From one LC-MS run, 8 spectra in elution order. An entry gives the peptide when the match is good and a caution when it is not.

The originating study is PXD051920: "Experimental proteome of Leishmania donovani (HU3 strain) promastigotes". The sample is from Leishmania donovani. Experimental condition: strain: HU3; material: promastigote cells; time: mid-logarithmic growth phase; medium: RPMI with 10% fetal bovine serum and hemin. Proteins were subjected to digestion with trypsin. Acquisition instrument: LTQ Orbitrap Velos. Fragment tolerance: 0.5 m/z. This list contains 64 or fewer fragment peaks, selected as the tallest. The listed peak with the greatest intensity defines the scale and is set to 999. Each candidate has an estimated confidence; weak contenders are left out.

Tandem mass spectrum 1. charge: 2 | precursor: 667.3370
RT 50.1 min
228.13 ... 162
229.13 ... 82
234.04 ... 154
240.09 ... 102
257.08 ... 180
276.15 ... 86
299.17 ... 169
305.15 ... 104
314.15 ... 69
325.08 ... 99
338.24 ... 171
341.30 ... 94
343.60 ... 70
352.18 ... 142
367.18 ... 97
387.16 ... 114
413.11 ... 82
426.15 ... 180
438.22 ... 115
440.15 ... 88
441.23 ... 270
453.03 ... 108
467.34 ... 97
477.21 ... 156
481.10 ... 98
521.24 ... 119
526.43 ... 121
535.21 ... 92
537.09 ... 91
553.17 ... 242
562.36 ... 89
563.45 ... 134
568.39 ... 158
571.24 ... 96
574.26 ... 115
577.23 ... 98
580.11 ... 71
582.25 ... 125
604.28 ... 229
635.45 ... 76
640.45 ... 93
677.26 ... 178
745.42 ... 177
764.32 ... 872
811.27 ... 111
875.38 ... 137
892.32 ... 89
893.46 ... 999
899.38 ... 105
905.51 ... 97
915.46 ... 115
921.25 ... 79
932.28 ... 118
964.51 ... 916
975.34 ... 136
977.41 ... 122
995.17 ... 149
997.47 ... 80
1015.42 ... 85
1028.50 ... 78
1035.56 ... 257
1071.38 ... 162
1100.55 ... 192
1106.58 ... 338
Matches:
1. LNAAAESN(+0.98)SGLASK (highly likely, 90%)
Cleavages seen: 9 of 13; Neutral mass: 1332.659 Da
Fragment matches: y9 at 893.46 | y10 at 964.51 | y8 at 764.32 | y12 at 1106.58 | b5 at 441.23 | y11 at 1035.56 | b6-NH3 at 553.17 | b12 at 1100.55 | y7 at 677.26 | b3 at 299.17 | b2 at 228.13 | y2 at 234.04 | b4-H2O at 352.18 | y9-H2O at 875.38 | b10-NH3 at 899.38 | y3 at 305.15 | y6 at 562.36

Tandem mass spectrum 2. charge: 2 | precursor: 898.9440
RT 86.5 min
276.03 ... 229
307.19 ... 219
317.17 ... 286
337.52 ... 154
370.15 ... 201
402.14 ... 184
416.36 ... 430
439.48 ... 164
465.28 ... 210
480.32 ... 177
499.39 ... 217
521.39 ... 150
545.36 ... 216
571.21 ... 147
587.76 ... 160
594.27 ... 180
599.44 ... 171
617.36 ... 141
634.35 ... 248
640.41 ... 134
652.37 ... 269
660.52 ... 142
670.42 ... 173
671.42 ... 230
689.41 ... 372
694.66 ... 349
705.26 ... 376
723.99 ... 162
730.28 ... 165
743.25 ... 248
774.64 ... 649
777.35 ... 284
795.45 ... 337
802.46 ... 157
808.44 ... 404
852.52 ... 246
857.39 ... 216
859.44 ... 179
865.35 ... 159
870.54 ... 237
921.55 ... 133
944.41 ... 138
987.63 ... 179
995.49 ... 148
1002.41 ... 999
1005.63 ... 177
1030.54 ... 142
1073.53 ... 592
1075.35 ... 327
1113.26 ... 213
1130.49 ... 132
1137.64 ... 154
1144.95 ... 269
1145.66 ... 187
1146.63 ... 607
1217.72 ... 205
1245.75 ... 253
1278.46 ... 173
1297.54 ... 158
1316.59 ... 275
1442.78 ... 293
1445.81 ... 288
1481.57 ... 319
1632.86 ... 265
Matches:
1. SQ(+0.98)TFSTAADNQTQVGIK (about even, 55%)
2. SQTFSTAADNQTQVGIK at M+1 (less likely, 5%)
The 1 Da shift has two readings: isotope or deamidation.
Neutral mass: 1795.873 Da
Fragment matches (best match): y9 at 1002.41 | y10 at 1073.53 | y4 at 416.36 | b8 at 795.45 | y3 at 317.17 | b8-H2O at 777.35 | b16-H2O at 1632.86 | y12 at 1245.75 | y8-NH3 at 870.54 | b4 at 465.28

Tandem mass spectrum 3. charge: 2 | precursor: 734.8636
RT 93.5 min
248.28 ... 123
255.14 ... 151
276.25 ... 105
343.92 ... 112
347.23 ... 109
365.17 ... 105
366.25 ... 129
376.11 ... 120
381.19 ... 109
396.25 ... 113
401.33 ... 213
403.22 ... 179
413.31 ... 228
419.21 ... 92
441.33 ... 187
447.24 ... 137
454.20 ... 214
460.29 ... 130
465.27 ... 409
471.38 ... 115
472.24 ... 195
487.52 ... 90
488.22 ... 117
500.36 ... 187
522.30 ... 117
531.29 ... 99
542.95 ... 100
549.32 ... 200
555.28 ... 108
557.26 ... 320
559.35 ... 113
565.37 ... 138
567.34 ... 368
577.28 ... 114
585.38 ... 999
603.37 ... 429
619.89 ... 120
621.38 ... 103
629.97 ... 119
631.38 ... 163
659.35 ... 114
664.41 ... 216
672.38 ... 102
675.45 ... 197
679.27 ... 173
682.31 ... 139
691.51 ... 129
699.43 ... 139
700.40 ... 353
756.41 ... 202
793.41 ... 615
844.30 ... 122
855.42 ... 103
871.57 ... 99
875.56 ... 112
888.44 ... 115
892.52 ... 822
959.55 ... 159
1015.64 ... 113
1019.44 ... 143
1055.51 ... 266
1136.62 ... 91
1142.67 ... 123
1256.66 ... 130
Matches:
1. IVNSYVNDVM(+15.99)E(+14.02)R (highly likely, 90%)
Cleavages seen: 7 of 11; Neutral mass: 1467.713 Da
Fragment matches: y7 at 892.52 | y6 at 793.41 | y3 at 465.27 | y8 at 1055.51 | a5 at 549.32 | y5 at 679.27 | y10 at 1256.66 | y9 at 1142.67 | b8-NH3 at 888.44 | b5 at 577.28 | b6-NH3 at 659.35 | b5-H2O at 559.35 | b4-H2O at 396.25

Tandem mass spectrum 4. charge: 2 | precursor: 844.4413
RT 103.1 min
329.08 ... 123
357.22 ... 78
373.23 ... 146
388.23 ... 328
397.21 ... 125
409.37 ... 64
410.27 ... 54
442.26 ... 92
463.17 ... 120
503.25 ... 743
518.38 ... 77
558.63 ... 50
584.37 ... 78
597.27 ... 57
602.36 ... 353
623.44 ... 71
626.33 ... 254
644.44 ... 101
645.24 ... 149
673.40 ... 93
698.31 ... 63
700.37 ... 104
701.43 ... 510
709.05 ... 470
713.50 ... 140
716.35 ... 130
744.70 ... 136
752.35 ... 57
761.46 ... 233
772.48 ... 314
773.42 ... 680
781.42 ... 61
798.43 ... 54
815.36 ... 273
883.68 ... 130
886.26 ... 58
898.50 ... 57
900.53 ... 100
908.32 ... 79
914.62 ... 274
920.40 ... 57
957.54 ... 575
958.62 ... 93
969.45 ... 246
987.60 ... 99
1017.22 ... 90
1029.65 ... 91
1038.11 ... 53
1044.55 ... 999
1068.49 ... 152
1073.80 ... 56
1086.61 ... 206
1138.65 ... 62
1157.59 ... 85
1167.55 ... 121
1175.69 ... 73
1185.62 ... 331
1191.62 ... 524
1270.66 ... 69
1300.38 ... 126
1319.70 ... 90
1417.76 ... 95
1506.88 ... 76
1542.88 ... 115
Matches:
1. EAAPQFSGQAVVN(+0.98)GAIK (almost certain, 99%)
Cleavages seen: 12 of 16; Neutral mass: 1686.868 Da
Fragment matches: y11 at 1044.55 | y5 at 503.25 | y10 at 957.54 | y12 at 1191.62 | y7 at 701.43 | y14++ at 709.05 | y6 at 602.36 | b12 at 1185.62 | y4 at 388.23 | y8 at 772.48 | b6-H2O at 626.33 | b10-H2O at 969.45 | b11 at 1086.61 | b11-H2O at 1068.49 | y15++ at 744.70 | b12-H2O at 1167.55 | b6 at 644.44 | y9 at 900.53 | b10 at 987.60 | y10 M+1 at 958.62 | y13 at 1319.70 | a12 at 1157.59 | y6-H2O at 584.37 | b9-H2O at 898.50

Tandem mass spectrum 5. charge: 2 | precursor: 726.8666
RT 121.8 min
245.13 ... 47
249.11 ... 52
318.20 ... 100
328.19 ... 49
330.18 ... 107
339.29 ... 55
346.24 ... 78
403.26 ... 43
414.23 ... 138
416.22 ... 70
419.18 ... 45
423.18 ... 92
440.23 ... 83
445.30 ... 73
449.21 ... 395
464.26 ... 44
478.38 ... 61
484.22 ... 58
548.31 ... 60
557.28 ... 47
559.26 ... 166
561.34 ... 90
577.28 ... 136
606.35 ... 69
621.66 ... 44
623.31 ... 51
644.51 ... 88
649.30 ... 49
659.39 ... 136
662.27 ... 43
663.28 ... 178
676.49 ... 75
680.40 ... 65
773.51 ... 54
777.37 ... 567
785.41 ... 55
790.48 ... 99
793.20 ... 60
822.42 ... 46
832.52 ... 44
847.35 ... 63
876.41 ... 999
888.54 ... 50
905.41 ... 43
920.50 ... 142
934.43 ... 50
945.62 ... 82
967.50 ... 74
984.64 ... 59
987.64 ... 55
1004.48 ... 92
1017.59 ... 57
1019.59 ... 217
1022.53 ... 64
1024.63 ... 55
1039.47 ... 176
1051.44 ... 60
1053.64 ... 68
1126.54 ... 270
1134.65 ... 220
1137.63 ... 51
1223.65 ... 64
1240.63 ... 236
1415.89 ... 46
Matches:
1. IVNSYVNDVME(+14.02)R (highly likely, 90%)
Cleavages seen: 9 of 11; Neutral mass: 1451.719 Da
Fragment matches: y7 at 876.41 | y6 at 777.37 | y3 at 449.21 | y9 at 1126.54 | y10 at 1240.63 | y5 at 663.28 | y8 at 1039.47 | b5-H2O at 559.26 | b4 at 414.23 | b5 at 577.28 | b6-NH3 at 659.39 | y2 at 318.20 | b7 at 790.48 | b9 at 1004.48 | b6 at 676.49 | y8-NH3 at 1022.53 | y4 at 548.31 | b7-NH3 at 773.51 | b8-NH3 at 888.54 | b8 at 905.41

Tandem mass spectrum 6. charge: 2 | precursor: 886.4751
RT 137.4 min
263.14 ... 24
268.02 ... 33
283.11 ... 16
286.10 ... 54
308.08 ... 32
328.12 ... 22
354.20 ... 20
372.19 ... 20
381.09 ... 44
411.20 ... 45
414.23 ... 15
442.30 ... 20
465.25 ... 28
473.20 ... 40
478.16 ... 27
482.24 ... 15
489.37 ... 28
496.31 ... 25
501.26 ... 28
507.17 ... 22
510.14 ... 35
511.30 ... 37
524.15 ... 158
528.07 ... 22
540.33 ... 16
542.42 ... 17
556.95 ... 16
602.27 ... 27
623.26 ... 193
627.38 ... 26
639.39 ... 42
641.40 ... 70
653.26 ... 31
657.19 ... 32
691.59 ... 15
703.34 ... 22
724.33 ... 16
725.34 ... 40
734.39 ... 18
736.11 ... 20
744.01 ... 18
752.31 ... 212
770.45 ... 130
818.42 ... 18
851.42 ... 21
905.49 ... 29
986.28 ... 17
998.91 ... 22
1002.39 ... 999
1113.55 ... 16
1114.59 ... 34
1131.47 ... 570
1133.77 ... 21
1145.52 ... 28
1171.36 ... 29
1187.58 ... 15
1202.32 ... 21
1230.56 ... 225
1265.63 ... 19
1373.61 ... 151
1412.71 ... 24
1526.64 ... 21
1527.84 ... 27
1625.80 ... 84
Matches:
1. TIALE(+14.02)VEPSDTIENVK (highly likely, 90%)
Cleavages seen: 13 of 15; Neutral mass: 1770.936 Da
Fragment matches: y9 at 1002.39 | y10 at 1131.47 | y11 at 1230.56 | b7-H2O at 752.31 | b6-H2O at 623.26 | b5-H2O at 524.15 | y12 at 1373.61 | b7 at 770.45 | b15 at 1625.80 | b6 at 641.40 | b3 at 286.10 | b4-H2O at 381.09 | y10-NH3 at 1114.59 | b3-H2O at 268.02 | y8 at 905.49 | y4 at 489.37 | y5 at 602.27 | b13 at 1412.71 | y6 at 703.34 | b14 at 1526.64 | b12-H2O at 1265.63 | y7 at 818.42

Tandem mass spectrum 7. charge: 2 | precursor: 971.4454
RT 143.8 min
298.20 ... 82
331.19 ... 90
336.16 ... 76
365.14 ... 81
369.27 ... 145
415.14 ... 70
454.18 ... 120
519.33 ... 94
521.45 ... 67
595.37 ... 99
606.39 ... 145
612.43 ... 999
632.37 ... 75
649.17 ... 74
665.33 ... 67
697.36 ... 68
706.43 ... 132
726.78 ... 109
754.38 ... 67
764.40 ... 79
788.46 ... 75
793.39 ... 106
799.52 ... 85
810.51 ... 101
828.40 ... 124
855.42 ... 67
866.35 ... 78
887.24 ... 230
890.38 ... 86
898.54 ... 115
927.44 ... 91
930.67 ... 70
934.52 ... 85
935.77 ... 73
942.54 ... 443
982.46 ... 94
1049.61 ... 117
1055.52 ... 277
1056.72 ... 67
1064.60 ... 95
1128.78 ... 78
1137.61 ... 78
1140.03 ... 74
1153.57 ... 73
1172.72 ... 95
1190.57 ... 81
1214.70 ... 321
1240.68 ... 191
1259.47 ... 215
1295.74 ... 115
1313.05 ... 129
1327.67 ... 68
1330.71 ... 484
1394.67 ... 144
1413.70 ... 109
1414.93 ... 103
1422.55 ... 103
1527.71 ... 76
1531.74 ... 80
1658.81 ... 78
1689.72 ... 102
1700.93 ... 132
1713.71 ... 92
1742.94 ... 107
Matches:
1. EADVDGDGQINYEE(+14.02)FVK (less likely, 25%)
2. EADVDGDGQINYE(+14.02)EFVK (less likely, 15%)
The doubt is over which residue is modified.
Neutral mass: 1940.876 Da
Fragment matches (best match): y7 at 942.54 | y8 at 1055.52 | b9 at 887.24 | b12-H2O at 1259.47 | y10 at 1240.68 | y12-H2O at 1394.67 | y6 at 828.40 | y6-H2O at 810.51 | y4-NH3 or y8-H2O++ at 519.33 | b10-H2O at 982.46 | b3-H2O at 298.20 | b14-H2O at 1531.74 | y13++ at 764.40 | y13 at 1527.71 | b4 at 415.14 | y5 at 665.33

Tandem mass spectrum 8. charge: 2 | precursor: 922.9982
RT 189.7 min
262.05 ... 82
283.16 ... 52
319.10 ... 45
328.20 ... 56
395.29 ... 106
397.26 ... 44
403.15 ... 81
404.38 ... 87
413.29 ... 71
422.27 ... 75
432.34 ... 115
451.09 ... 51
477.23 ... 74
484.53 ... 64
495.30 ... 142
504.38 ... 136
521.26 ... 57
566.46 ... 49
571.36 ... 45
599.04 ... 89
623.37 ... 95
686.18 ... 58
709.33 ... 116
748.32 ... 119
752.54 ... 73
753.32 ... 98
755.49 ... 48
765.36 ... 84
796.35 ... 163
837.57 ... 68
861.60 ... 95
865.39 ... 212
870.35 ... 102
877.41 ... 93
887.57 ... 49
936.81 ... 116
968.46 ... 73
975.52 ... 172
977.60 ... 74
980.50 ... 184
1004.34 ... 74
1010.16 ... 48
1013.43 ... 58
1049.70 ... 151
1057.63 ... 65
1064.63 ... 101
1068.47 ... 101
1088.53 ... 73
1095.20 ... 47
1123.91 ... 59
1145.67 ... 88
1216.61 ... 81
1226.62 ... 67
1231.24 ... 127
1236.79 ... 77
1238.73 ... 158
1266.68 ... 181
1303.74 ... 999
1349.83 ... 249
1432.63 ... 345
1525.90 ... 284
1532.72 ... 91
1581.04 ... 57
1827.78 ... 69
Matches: unassigned
Neutral mass: 1843.982 Da